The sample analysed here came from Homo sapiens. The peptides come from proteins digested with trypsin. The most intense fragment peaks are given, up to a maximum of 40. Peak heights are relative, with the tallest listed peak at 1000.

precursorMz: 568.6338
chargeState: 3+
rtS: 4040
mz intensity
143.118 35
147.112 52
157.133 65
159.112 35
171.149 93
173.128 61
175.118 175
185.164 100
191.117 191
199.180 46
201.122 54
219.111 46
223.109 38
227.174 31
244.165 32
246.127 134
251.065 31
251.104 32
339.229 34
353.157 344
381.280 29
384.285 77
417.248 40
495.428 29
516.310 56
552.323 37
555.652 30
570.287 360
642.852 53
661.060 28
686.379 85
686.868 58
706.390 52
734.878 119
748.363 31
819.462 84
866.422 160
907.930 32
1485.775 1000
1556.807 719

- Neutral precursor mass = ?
  The calculation (m/z − 1.00728) × 3 returns 1702.880 Da.

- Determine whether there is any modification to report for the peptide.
  Yes, specifically oxidation to kynurenine on W10.

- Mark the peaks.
  m/z 175.118: y1
m/z 191.117: a2
m/z 219.111: b2
m/z 417.248: y3
m/z 516.310: y4
m/z 642.852: y10++
m/z 686.379: y11++
m/z 706.390: y5
m/z 734.878: y12-NH3++
m/z 819.462: y6
m/z 1485.775: y12
m/z 1556.807: y13

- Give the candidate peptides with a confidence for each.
  FANSPRPDLW[+3.9949]VLER (fairly confident)

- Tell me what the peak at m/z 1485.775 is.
  Assignment for m/z 1485.775: y12, i.e. the last 12 residues (NSPRPDLWVLER), charge 1+.

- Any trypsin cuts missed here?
  None present.

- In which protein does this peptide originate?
  Laminin subunit alpha-3 (LAMA3, Q16787), residues 160 to 173; it is shared, with other genes numbering 1.